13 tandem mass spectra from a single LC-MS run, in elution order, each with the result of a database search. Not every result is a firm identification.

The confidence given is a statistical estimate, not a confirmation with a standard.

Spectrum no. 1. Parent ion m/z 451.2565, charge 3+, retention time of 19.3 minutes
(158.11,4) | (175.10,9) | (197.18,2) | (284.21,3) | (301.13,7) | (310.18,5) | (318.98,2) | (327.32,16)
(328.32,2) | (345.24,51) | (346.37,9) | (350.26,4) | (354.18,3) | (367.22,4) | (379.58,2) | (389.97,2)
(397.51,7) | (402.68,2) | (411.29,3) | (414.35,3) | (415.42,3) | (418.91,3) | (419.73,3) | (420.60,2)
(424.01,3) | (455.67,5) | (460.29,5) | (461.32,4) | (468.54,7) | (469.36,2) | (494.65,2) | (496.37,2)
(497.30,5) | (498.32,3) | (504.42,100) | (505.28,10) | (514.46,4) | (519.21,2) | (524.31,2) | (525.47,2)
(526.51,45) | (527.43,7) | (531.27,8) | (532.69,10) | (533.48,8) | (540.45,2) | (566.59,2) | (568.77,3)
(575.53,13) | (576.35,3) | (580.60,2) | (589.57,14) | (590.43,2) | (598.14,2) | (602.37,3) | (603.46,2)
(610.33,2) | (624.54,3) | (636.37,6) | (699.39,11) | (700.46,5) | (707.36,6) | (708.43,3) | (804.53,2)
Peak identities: [(175.10, "y1 +R"), (345.24, "y3 +GL"), (460.29, "y4 +N(+0.98)"), (531.27, "y5 +A"), (602.37, "y6 +A"), (699.39, "y7 +P"), (526.51, "y10^2 +PVR"), (301.13, "b3 +SGR"), (497.30, "b5 +PV"), (327.32, "b6^2 +R"), (411.29, "b8^2 +PA"), (504.42, "b10^2 +AN(+0.98)"), (532.69, "b11^2 +G"), (589.57, "b12^2 +L"), (158.11, "y1-17"), (700.46, "y7+i")]
Rank 1: SGRPVRPAAN(+0.98)GLR [99%]
Calculated mass: 1350.7480 Da; Precursor mass error: -0.3 ppm; Share of listed intensity explained: 63%; Bond coverage: 9 of 12; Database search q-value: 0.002; Protein: Vitamin K epoxide reductase family/thioredoxin domain protein (MXAN_6339, Q1CYQ9)

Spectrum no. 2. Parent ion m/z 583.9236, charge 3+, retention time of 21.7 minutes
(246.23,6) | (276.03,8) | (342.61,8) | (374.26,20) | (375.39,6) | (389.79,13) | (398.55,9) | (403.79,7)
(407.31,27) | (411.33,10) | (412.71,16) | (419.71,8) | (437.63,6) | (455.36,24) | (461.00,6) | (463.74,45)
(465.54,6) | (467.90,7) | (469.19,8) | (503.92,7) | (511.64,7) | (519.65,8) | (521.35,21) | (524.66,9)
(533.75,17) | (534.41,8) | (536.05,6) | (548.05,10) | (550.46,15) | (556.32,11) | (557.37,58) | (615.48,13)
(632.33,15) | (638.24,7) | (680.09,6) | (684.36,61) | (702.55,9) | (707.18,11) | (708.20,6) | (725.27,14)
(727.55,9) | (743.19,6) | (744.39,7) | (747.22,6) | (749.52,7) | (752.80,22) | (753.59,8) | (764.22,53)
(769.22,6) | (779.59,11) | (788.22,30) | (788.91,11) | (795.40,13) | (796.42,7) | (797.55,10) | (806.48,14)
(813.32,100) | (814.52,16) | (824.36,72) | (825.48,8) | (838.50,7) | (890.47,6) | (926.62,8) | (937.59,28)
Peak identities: [(246.23, "y2 +AR"), (374.26, "y3 +Q"), (521.35, "y4 +M(+15.99)"), (684.36, "y5 +M(+31.99)"), (813.32, "y6 +E"), (407.31, "y6^2"), (463.74, "y7^2 +I"), (797.55, "y13^2"), (824.36, "b8"), (412.71, "b8^2"), (937.59, "b9 +I"), (469.19, "b9^2"), (533.75, "b10^2 +E"), (615.48, "b11^2 +M(+31.99)"), (752.80, "b13^2 +M(+15.99)Q"), (795.40, "y6-18"), (779.59, "b14-18^2"), (375.39, "y3+i"), (796.42, "y6-18+i"), (814.52, "y6+i"), (825.48, "b8+i")]
Rank 1: VGNHDETAIEM(+31.99)M(+15.99)QAR [90%]
Calculated mass: 1748.7458 Da; Precursor mass error: +1.8 ppm; Share of listed intensity explained: 52%; Bond coverage: 7 of 14; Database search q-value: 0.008; Protein: Lipoprotein (MXAN_7333, Q1CVX7)

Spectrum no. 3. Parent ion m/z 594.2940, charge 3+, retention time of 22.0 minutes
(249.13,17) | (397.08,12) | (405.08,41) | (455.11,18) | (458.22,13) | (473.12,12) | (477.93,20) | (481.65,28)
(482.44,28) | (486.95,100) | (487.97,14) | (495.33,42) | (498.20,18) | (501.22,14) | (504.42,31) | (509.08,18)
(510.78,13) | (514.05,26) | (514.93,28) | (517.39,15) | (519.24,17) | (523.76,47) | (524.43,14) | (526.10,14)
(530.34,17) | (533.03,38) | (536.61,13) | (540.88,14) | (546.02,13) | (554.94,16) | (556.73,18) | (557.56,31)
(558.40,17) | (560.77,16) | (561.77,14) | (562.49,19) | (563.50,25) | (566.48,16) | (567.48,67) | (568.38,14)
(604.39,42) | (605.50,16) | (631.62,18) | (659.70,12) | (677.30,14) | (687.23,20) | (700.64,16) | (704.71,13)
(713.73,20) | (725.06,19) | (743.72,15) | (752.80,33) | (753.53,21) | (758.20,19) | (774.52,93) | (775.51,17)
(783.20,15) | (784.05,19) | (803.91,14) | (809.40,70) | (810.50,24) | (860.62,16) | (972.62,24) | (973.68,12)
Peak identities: [(517.39, "y5"), (604.39, "y6 +S"), (774.52, "y8 +GI"), (972.62, "y10 +PT"), (486.95, "y10^2"), (752.80, "y15^2"), (501.22, "b4"), (405.08, "b7^2 +HGN"), (504.42, "b9^2 +PT"), (533.03, "b10^2 +G"), (677.30, "b6-18"), (495.33, "b9-18^2"), (523.76, "b10-18^2"), (249.13, "a2"), (809.40, "b7 or y16^2"), (605.50, "y6+i"), (775.51, "y8+i"), (973.68, "y10+i")]
Rank 1: M(+31.99)LSHHGNPTGISAAVEK [85%]; alternatively something else [15%]
Calculated mass: 1779.8574 Da; Precursor mass error: +1.6 ppm; Share of listed intensity explained: 44%; Bond coverage: 7 of 16; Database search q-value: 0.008; Protein: RND transporter, hydrophobe/amphiphile efflux-1 (HAE1) family (MXAN_2967, Q1D847)

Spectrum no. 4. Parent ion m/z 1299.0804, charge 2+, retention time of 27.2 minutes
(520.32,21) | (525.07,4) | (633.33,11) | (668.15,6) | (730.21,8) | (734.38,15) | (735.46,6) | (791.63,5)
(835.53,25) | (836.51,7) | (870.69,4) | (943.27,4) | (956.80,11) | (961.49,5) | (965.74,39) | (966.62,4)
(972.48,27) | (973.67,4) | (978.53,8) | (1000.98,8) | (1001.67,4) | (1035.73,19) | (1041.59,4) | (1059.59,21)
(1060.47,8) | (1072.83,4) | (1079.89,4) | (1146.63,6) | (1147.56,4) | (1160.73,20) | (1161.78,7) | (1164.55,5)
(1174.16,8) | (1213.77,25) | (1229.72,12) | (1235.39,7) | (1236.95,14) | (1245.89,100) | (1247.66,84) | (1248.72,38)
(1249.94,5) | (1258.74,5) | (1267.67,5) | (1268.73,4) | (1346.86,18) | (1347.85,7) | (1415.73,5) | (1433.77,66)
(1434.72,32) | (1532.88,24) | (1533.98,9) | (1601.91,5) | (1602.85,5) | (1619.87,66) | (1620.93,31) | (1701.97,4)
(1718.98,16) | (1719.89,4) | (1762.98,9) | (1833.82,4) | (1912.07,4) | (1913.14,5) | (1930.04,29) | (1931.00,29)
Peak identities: [(520.32, "y6"), (633.33, "y7 +I"), (734.38, "y8 +T"), (835.53, "y9 +T"), (972.48, "y10 +H"), (1059.59, "y11 +S"), (1160.73, "y12 +T"), (1247.66, "y13 +S"), (1346.86, "y14 +V"), (1433.77, "y15 +S"), (1532.88, "y16 +V"), (1619.87, "y17 +S"), (1718.98, "y18 +V"), (1930.04, "y20 +PN"), (965.74, "y20^2"), (1000.98, "y21^2 +A"), (1174.16, "y24^2 +GEC(+57.02)"), (668.15, "b6"), (978.53, "b9 +PNV"), (1164.55, "b11 +SV"), (1762.98, "b17"), (1041.59, "y11-18"), (1229.72, "y13-18"), (1415.73, "y15-18"), (1601.91, "y17-18"), (1701.97, "y18-17"), (1912.07, "y20-18"), (956.80, "y20-18^2"), (961.49, "b9-17"), (1146.63, "b11-18"), (735.46, "y8+i"), (836.51, "y9+i"), (973.67, "y10+i"), (1060.47, "y11+i"), (1161.78, "y12+i"), (1248.72, "y13+i"), (1347.85, "y14+i"), (1434.72, "y15+i"), (1533.98, "y16+i"), (1620.93, "y17+i"), (1719.89, "y18+i"), (1913.14, "y20-18+i"), (1931.00, "y20+i")]
Rank 1: M(+31.99)SGEC(+57.02)APNVSVSVSTSHTTISGGGSR [85%]; alternatively something else [15%]
Calculated mass: 2596.1493 Da; Precursor mass error: -1.2 ppm; Share of listed intensity explained: 76%; Bond coverage: 16 of 25; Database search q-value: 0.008; Protein: Keratin, type II cytoskeletal 1 (KRT1, P04264)

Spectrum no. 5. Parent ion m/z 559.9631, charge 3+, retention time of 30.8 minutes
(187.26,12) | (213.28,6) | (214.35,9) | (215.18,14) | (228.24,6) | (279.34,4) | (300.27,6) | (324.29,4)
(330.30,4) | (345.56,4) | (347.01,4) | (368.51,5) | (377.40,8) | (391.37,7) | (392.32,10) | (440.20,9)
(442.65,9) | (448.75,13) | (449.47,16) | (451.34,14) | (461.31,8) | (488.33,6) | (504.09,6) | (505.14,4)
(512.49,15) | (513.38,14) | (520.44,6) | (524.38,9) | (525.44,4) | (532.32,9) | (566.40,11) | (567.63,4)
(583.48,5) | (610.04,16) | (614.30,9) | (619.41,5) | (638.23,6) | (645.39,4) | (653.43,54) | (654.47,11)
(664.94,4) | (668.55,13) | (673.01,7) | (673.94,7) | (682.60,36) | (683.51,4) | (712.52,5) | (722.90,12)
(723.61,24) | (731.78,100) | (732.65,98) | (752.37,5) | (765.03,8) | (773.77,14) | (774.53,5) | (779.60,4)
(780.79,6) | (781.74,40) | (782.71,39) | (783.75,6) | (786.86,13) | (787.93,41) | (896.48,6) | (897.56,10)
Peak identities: [(451.34, "y3 +YIR"), (566.40, "y4 +D"), (653.43, "y5 +S"), (897.56, "y7 +N(+0.98)E"), (449.47, "y7^2"), (682.60, "y11^2"), (215.18, "b2 +LT"), (668.55, "b6"), (781.74, "b7 +I"), (391.37, "b7^2"), (614.30, "b11^2"), (610.04, "y10-18^2"), (723.61, "y12-18^2"), (187.26, "a2"), (654.47, "y5+i")]
Rank 1: LTVKPQ(+0.98)IN(+0.98)ESDYIR [95%]
Calculated mass: 1676.8621 Da; Precursor mass error: +3.2 ppm; Share of listed intensity explained: 33%; Bond coverage: 7 of 13; Protein: General secretion pathway protein D (gspD, Q1D9E0)

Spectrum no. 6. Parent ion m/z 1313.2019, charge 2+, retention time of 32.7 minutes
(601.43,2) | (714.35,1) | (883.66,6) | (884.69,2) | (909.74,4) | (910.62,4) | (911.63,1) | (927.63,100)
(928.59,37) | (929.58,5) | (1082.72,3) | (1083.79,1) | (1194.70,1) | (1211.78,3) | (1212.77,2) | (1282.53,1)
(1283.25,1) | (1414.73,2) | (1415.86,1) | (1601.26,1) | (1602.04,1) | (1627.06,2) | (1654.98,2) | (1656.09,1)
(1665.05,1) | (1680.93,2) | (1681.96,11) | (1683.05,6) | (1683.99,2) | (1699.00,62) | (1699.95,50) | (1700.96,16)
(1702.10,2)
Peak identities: [(927.63, "y9"), (1082.72, "b9"), (1211.78, "b10 +E"), (1699.00, "b15"), (909.74, "y9-18"), (1654.98, "y16-18"), (1194.70, "b10-17"), (1680.93, "b15-18"), (1681.96, "b15-17"), (928.59, "y9+i"), (1083.79, "b9+i"), (1656.09, "y16-18+i"), (1683.05, "b15-17+i"), (1699.95, "b15+i")]
Rank 1: RLVINQQTEEIASTDPVLGPTTSR [60%]; alternatively something else [40%]

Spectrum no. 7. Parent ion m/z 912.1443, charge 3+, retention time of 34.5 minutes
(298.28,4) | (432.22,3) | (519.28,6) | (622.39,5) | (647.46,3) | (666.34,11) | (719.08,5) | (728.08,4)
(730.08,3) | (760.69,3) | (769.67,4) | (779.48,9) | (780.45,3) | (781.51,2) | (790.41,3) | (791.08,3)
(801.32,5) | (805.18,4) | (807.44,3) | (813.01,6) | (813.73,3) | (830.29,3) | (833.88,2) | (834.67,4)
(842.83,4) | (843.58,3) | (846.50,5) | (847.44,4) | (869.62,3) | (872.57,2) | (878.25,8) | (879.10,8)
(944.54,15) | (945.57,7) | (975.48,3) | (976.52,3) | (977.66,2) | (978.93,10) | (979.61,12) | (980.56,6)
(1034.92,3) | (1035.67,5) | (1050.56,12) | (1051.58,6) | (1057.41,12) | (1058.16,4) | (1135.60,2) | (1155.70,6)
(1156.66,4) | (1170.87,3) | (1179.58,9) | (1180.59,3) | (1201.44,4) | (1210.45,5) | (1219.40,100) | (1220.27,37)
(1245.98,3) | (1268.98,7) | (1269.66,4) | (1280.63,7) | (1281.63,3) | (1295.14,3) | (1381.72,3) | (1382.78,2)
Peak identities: [(432.22, "y4"), (519.28, "y5 +S"), (666.34, "y6 +F"), (779.48, "y7 +L"), (979.61, "y9 +AE"), (1050.56, "y10 +A"), (1179.58, "y11 +Q(+0.98)"), (1280.63, "y12 +T"), (1381.72, "y13 +T"), (790.41, "y15^2 +PT"), (1057.41, "y22^2"), (1219.40, "y25^2 +PAR"), (298.28, "b3 +TPV"), (622.39, "b6 +PAR"), (944.54, "b10"), (1155.70, "b13 +PGG"), (728.08, "b16^2 +PTT"), (978.93, "b21^2"), (780.45, "y7+i"), (945.57, "b10+i"), (980.56, "y9+i"), (1051.58, "y10+i"), (1156.66, "b13+i"), (1281.63, "y12+i"), (1382.78, "y13+i")]
Rank 1: TPVPARPPGAPGGPTTTQ(+0.98)AAELFSGEVK [95%]
Calculated mass: 2733.3974 Da; Precursor mass error: +5.0 ppm; Share of listed intensity explained: 59%; Bond coverage: 13 of 27; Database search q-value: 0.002; Protein: General secretion pathway protein D (gspD, Q1D9E0)

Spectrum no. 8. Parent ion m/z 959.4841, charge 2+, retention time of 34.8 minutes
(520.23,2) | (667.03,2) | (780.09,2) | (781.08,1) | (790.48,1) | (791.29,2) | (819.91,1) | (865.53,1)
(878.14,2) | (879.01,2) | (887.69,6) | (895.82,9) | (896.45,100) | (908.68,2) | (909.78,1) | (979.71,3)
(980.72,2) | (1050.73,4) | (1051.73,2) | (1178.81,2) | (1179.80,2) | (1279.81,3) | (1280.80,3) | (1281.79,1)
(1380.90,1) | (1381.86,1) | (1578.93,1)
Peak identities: [(908.68, "y8"), (979.71, "y9 +A"), (1050.73, "y10 +A"), (1178.81, "y11 +Q"), (1279.81, "y12 +T"), (895.82, "y18^2"), (909.78, "y8+i"), (980.72, "y9+i"), (1051.73, "y10+i"), (1179.80, "y11+i"), (1280.80, "y12+i")]
Rank 1: GAPGGPTTTQAAELFSGEVK [90%]
Calculated mass: 1916.9480 Da; Precursor mass error: +3.0 ppm; Share of listed intensity explained: 21%; Bond coverage: 6 of 19; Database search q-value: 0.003; Protein: General secretion pathway protein D (gspD, Q1D9E0)

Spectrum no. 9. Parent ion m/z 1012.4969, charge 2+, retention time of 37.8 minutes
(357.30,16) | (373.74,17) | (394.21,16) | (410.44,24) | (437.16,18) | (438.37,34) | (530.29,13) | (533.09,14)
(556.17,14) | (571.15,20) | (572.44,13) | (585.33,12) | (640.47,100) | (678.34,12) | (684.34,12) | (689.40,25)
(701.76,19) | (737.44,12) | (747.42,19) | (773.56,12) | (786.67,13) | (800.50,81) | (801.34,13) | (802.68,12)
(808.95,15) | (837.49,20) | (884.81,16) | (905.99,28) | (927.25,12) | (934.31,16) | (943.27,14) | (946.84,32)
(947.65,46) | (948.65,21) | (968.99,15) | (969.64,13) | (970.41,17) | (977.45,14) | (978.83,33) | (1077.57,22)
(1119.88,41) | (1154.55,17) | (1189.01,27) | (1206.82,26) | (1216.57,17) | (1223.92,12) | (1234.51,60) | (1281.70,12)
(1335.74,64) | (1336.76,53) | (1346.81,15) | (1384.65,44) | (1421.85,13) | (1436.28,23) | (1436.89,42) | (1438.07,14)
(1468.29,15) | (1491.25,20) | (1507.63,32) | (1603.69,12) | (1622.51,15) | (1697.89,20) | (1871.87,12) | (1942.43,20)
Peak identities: [(357.30, "y3 +LPK"), (640.47, "y6 +PAN(+0.98)"), (800.50, "y7 +C(+57.02)"), (947.65, "y8 +F"), (1119.88, "y10 +TA"), (1234.51, "y11 +D"), (1335.74, "y12 +T"), (1436.89, "y13 +T"), (1507.63, "y14 +A"), (689.40, "b7"), (1077.57, "b11"), (1384.65, "b13 +FC(+57.02)"), (1216.57, "y11-18"), (802.68, "y15-18^2"), (773.56, "b8-17"), (801.34, "y7+i"), (948.65, "y8+i"), (1336.76, "y12+i"), (1438.07, "y13+i")]
Rank 1: VGFVNATTDTAFC(+57.02)PAN(+0.98)LPK [95%]
Calculated mass: 2022.9721 Da; Precursor mass error: +3.5 ppm; Share of listed intensity explained: 48%; Bond coverage: 9 of 18; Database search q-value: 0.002; Protein: Uncharacterized protein (MXAN_4860, Q1D2V4)

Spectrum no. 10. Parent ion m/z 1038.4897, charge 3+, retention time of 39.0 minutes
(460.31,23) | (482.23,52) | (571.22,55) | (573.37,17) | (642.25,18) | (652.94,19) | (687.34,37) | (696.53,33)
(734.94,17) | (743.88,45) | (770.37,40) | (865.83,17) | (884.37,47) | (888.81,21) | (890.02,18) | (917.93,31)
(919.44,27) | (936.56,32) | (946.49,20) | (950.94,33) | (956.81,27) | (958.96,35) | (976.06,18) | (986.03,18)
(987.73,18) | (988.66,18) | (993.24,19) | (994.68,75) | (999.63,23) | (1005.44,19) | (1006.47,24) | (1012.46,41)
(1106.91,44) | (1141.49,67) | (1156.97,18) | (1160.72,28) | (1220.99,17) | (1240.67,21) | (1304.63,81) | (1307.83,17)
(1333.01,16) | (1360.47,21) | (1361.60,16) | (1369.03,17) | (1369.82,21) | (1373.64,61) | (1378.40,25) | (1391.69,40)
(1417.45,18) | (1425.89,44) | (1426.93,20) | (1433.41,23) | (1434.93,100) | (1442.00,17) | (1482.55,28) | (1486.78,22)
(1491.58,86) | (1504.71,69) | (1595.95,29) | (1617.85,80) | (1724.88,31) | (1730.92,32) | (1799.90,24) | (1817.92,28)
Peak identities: none made
Rank 1: no confident match

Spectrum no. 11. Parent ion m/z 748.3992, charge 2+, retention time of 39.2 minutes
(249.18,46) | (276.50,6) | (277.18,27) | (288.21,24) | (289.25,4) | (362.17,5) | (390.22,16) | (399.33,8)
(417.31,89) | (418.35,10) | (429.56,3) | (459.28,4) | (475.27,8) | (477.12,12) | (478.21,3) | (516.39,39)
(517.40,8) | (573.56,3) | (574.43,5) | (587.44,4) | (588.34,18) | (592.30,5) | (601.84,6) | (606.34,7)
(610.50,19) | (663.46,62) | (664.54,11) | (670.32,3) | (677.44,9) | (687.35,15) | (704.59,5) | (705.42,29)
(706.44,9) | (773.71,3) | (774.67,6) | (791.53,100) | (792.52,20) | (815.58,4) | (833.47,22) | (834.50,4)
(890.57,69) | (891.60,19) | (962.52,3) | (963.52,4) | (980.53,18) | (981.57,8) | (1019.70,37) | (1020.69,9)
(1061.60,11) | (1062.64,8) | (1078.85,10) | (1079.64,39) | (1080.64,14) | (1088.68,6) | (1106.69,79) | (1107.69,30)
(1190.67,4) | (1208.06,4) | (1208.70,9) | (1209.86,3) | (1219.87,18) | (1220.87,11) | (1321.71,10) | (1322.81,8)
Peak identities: [(288.21, "y2 +IR"), (417.31, "y3 +E"), (516.39, "y4 +V"), (663.46, "y5 +F"), (791.53, "y6 +Q"), (890.57, "y7 +V"), (1019.70, "y8 +E"), (1106.69, "y9 +S"), (1219.87, "y10 +L"), (610.50, "y10^2"), (277.18, "b2 +M(+31.99)I"), (390.22, "b3 +L"), (606.34, "b5 +SE"), (705.42, "b6 +V"), (833.47, "b7 +Q"), (980.53, "b8 +F"), (1079.64, "b9 +V"), (1208.70, "b10 +E"), (1321.71, "b11 +I"), (399.33, "y3-18"), (1088.68, "y9-18"), (459.28, "b4-18"), (588.34, "b5-18"), (687.35, "b6-18"), (815.58, "b7-18"), (962.52, "b8-18"), (963.52, "b8-17"), (1061.60, "b9-18"), (1190.67, "b10-18"), (249.18, "a2"), (362.17, "a3"), (677.44, "a6"), (418.35, "y3+i"), (517.40, "y4+i"), (664.54, "y5+i"), (706.44, "b6+i"), (792.52, "y6+i"), (834.50, "b7+i"), (891.60, "y7+i"), (981.57, "b8+i"), (1020.69, "y8+i"), (1062.64, "b9-18+i"), (1080.64, "b9+i"), (1107.69, "y9+i"), (1209.86, "b10+i"), (1220.87, "y10+i"), (1322.81, "b11+i")]
Rank 1: M(+31.99)ILSEVQFVEIR [85%]; alternatively something else [15%]
Calculated mass: 1494.7752 Da; Precursor mass error: +5.8 ppm; Share of listed intensity explained: 92%; Bond coverage: 10 of 11; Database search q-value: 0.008; Protein: Protein transporter, outer bacterial membrane secretin (Secretin) family (MXAN_3106, Q1D7R4)

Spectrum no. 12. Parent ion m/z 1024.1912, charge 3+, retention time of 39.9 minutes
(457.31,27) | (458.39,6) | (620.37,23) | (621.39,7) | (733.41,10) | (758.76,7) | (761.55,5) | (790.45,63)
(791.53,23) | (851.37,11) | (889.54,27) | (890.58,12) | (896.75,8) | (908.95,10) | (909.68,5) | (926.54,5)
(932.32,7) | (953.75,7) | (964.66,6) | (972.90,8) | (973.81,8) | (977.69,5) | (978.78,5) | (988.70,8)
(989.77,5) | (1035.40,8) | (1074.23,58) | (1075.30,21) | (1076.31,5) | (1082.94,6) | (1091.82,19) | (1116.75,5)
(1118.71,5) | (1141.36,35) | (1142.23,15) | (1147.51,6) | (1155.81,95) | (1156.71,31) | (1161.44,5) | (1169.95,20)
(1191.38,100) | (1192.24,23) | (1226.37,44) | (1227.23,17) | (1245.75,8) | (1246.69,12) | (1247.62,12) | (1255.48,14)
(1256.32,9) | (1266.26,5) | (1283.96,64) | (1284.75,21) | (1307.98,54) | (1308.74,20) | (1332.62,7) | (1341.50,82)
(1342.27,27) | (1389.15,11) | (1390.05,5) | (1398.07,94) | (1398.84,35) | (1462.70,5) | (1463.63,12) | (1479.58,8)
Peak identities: [(457.31, "y4"), (620.37, "y5 +Y"), (733.41, "y6 +L"), (790.45, "y7 +G"), (889.54, "y8 +V"), (988.70, "y9 +V"), (1246.69, "y11 +EQ(+0.98)"), (758.76, "y13^2 +RI"), (851.37, "y15^2 +AD"), (908.95, "y16^2 +D"), (972.90, "y17^2 +Q"), (1074.23, "y19^2 +TT"), (1155.81, "y20^2 +Y"), (1191.38, "y21^2 +A"), (1255.48, "y22^2 +Q"), (1283.96, "y23^2 +G"), (1341.50, "y24^2 +D"), (1398.07, "y25^2 +L"), (932.32, "y25^3"), (1479.58, "y26^2 +Y"), (761.55, "b7"), (977.69, "b17^2"), (1091.82, "b19^2 +Q(+0.98)V"), (1141.36, "b20^2 +V"), (1169.95, "b21^2 +G"), (1226.37, "b22^2 +L"), (1307.98, "b23^2 +Y"), (1462.70, "b26^2 +PNV"), (458.39, "y4+i"), (621.39, "y5+i"), (791.53, "y7+i"), (890.58, "y8+i"), (989.77, "y9+i"), (1247.62, "y11+i")]
Rank 1: IYLDGQAYTTQDADRIEQ(+0.98)VVGLYPNVK [75%]; alternatively IYLDGQAYTTQ(+0.98)DADRIEQVVGLYPNVK [15%]
Protein: Protein transporter, outer bacterial membrane secretin (Secretin) family (MXAN_3106, Q1D7R4)

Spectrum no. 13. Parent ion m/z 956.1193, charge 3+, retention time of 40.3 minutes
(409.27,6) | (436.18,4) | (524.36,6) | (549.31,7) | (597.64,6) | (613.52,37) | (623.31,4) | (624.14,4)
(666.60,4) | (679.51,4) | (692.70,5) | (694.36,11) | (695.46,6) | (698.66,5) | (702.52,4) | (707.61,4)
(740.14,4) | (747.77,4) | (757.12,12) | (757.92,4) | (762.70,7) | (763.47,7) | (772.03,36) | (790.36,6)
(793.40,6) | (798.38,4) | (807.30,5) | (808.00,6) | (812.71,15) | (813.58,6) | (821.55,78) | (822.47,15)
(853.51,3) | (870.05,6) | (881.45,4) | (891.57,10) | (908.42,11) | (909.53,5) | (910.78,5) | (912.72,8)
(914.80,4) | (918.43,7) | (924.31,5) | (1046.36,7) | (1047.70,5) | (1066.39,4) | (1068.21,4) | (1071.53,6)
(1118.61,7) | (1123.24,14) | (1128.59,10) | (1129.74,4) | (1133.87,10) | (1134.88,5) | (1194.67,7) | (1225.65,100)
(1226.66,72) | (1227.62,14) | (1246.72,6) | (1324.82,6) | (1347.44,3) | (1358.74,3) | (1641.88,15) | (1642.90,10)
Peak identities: [(409.27, "y3 +FSR"), (623.31, "y5 +VD"), (694.36, "y6 +A"), (793.40, "y7 +V"), (908.42, "y8 +D"), (1071.53, "y9 +Y"), (1128.59, "y10 +G"), (1225.65, "y11 +P"), (613.52, "y11^2"), (1324.82, "y12 +V"), (910.78, "y16^2"), (918.43, "b7"), (1047.70, "b8 +Q(+0.98)"), (1194.67, "b9 +F"), (679.51, "b10^2 +Y"), (772.03, "b12^2 +GQ"), (1641.88, "b13 +V"), (821.55, "b13^2"), (870.05, "b14^2 +P"), (891.57, "y8-17"), (812.71, "b13-18^2"), (695.46, "y6+i"), (909.53, "y8+i"), (1129.74, "y10+i"), (1642.90, "b13+i")]
Rank 1: ERQ(+0.98)QFVEQ(+0.98)FYGQVPGYDVAVDFSR [35%]; alternatively ERQQ(+0.98)FVEQ(+0.98)FYGQVPGYDVAVDFSR [30%]; alternatively ERQ(+0.98)Q(+0.98)FVEQFYGQVPGYDVAVDFSR [25%]
Protein: General secretion pathway protein D (gspD, Q1D9E0)

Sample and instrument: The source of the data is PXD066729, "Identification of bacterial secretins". The sample: organism: Myxococcus xanthus; strain: DK1622; material: cell envelope. Digest: trypsin. Spectra from LTQ Orbitrap Elite, fragmentation method CID. Fragment tolerance: 0.5 m/z.